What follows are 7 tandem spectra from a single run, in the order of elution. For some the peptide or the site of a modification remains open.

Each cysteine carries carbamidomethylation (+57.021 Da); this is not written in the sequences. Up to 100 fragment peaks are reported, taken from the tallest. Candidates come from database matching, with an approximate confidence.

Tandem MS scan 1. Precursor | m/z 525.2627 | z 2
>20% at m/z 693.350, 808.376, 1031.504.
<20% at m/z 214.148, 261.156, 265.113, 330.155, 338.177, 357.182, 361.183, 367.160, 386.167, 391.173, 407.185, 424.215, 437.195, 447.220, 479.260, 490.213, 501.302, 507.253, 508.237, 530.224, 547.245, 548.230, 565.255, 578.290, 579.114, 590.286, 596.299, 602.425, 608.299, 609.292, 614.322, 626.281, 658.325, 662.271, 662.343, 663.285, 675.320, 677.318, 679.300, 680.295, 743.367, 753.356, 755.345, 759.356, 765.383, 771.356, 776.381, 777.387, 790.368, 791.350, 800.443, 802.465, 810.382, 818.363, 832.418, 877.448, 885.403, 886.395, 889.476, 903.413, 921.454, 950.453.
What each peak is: 261.156 [y2 +NK]; 424.215 [y3 +Y]; 596.299 [y5 +AT]; 693.350 [y6 +P]; 808.376 [y7 +D]; 921.454 [y8 +L]; 903.413 [b8]; 407.185 [y3-NH3]; 578.290 [y5-H2O]; 338.177 [y6-H2O(2+)]; 790.368 [y7-H2O]; 791.350 [y7-NH3]; 437.195 [b4-NH3]; 507.253 [b5-H2O]; 508.237 [b5-NH3]; 608.299 [b6-H2O]; 771.356 [b7-H2O]; 885.403 [b8-H2O]; 547.245 [internal-PATYN]
Best candidate: QLDPATYNK
Certainty: 99%
Source protein: Mitochondrial phosphate carrier protein (PDIGIT_LOCUS9679, A0A9W4XT27); Species: Periconia digitata

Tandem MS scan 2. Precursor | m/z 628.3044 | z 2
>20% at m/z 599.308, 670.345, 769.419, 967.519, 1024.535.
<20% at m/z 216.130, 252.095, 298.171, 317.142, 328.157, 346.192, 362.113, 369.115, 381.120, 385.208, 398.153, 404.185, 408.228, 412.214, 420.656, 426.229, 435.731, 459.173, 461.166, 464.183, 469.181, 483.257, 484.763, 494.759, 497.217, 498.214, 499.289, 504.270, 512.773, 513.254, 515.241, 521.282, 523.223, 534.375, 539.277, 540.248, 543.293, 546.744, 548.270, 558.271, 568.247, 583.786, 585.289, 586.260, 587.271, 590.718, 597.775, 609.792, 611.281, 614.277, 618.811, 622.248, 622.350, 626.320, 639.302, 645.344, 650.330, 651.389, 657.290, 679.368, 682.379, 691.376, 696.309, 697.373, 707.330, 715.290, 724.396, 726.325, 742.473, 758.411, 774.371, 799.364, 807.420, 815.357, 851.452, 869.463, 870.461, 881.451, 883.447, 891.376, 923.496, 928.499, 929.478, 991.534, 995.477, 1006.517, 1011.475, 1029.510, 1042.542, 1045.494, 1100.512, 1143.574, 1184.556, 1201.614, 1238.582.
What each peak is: 328.157 [y3 +TAH]; 599.308 [y6 +GTI]; 670.345 [y7 +A]; 769.419 [y8 +V]; 385.208 [y8(2+)]; 870.461 [y9 +T]; 435.731 [y9(2+)]; 967.519 [y10 +P]; 1024.535 [y11 +G]; 512.773 [y11(2+)]; 1184.556 [y12 +C]; 586.260 [b6]; 657.290 [b7 +A]; 815.357 [b9 +GT]; 1029.510 [b11 +IT]; 1100.512 [b12 +A]; 1006.517 [y11-H2O]; 583.786 [y12-H2O(2+)]; 469.181 [b5-H2O]; 568.247 [b6-H2O]; 639.302 [b7-H2O]; 696.309 [b8-H2O]; 1011.475 [b11-H2O]; 298.171 [internal-PTV]; 426.229 [internal-PTVAG]
Best candidate: ACGPTVAGTITAH
Certainty: 99%
Source protein: Dihydroorotase (PDIGIT_LOCUS8283, A0A9W4UH29); Species: Periconia digitata

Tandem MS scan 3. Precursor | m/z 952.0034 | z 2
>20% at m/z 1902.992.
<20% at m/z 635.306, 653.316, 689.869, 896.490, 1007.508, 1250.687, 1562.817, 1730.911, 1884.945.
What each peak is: 896.490 [y9]; 1250.687 [y13]; 689.869 [y14(2+) +Q]; 1562.817 [y16 +PS]; 1730.911 [y18 +PA]; 653.316 [b7]; 1007.508 [b11]; 635.306 [b7-H2O]; 1902.992 [precursor]
Best candidate: ATPAPSQPSAVPAQVSAPAR
Certainty: 90%
Source protein: Uncharacterized protein (PDIGIT_LOCUS8828, A0A9W4UK71); Species: Periconia digitata

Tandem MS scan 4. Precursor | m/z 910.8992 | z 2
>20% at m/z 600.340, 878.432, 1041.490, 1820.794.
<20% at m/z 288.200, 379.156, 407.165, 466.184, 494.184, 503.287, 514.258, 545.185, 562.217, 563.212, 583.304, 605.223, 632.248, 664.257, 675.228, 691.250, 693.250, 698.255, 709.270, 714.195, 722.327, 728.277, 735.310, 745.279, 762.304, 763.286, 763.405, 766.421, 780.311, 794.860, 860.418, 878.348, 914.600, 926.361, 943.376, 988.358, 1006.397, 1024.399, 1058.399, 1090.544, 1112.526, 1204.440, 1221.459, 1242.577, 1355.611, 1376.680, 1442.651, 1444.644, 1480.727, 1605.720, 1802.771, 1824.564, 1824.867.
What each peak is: 288.200 [y2 +IR]; 503.287 [y4 +TN]; 600.340 [y5 +P]; 763.405 [y6 +Y]; 878.432 [y7 +D]; 1041.490 [y8 +Y]; 1112.526 [y9 +A]; 1355.611 [y11 +NE]; 1442.651 [y12 +S]; 1605.720 [y13 +Y]; 379.156 [b3 +SQY]; 466.184 [b4 +S]; 709.270 [b6 +NE]; 780.311 [b7 +A]; 943.376 [b8 +Y]; 1058.399 [b9 +D]; 1221.459 [b10 +Y]; 860.418 [y7-H2O]; 562.217 [b5-H2O]; 563.212 [b5-NH3]; 762.304 [b7-H2O]; 763.286 [b7-NH3]; 1204.440 [b10-NH3]; 1820.794 [precursor]; 494.184 [internal-YSNE]
Best candidate: SQYSNEAYDYPTNIR
Certainty: 99%
Source protein: BAR domain-containing protein (PDIGIT_LOCUS10668, A0A9W4UKB9); Species: Periconia digitata

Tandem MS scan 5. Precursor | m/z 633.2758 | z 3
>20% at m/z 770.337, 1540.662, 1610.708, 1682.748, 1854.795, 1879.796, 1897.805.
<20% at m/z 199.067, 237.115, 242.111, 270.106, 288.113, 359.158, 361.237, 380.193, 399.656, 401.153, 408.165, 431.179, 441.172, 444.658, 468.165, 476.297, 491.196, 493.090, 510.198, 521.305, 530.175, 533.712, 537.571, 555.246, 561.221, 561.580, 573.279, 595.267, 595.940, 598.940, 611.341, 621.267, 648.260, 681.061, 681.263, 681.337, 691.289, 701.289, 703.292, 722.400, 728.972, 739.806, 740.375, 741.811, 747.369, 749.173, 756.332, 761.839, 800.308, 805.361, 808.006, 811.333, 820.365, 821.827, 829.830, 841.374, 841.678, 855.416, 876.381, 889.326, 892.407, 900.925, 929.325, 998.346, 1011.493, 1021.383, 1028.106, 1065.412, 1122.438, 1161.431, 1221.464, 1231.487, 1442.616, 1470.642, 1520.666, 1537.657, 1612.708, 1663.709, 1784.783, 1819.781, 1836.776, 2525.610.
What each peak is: none made
Best candidate: unidentified

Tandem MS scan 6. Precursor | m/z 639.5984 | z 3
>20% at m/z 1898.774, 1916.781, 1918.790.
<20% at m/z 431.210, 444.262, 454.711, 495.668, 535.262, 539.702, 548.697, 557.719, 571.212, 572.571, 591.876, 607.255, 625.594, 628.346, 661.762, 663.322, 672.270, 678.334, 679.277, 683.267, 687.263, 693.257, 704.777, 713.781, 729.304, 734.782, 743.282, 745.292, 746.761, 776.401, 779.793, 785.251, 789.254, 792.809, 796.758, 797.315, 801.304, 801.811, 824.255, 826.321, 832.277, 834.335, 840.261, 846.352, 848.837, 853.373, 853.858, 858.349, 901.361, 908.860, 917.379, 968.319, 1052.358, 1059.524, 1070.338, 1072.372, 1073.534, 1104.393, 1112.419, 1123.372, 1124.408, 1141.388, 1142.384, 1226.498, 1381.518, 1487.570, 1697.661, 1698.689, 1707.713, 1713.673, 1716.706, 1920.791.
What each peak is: 535.262 [y4]; 663.322 [y5 +Q]; 776.401 [y6 +I]; 1112.419 [y9 +PD(fe)A]; 679.277 [y12(2+) +SAS]; 801.304 [y14(2+) +DE]; 431.210 [b4]; 1070.338 [b10]; 1141.388 [b11 +A]; 734.782 [y13-H2O(2+)]; 1697.661 [y15-NH3]; 848.837 [y15-H2O(2+)]; 1123.372 [b11-H2O]; 1916.781 [precursor]
Best candidate: TTIDESASPDAIQTVCR plus an iron(III) ion in place of three protons (+52.911 Da), site not determined
Certainty: 40%

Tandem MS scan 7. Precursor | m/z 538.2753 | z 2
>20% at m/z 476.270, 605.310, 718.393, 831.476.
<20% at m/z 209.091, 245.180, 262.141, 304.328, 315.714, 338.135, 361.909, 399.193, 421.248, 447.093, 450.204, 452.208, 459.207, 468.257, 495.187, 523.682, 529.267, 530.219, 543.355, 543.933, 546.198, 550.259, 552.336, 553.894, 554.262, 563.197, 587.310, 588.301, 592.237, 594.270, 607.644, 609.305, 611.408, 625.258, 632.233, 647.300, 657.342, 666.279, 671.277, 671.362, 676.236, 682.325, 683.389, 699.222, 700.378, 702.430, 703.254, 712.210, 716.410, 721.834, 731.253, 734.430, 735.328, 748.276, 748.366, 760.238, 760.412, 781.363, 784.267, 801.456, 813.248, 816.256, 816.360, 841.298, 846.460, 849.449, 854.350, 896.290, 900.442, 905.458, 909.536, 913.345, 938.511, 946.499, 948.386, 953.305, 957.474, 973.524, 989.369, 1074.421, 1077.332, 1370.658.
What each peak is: 262.141 [y2 +DK]; 476.270 [y4 +TL]; 605.310 [y5 +E]; 718.393 [y6 +L]; 831.476 [y7 +I]; 946.499 [y8 +D]; 700.378 [y6-H2O]; 529.267 [precursor-H2O(2+)]; 459.207 [internal-ETLD]
Best candidate: EDILETLDK
Certainty: 99%
Source protein: 14-3-3 domain-containing protein (PDIGIT_LOCUS12876, A0A9W4UN16); Species: Periconia digitata

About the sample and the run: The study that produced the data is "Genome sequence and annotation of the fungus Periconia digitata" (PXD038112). The sample was prepared from Periconia digitata. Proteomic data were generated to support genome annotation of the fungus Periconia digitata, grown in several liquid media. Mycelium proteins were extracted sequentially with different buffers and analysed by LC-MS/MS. Conditions of this sample: strain: Y3 (CNCM I-4278); material: mycelium. Proteolysis: trypsin. The mass spectrometer was timsTOF Pro.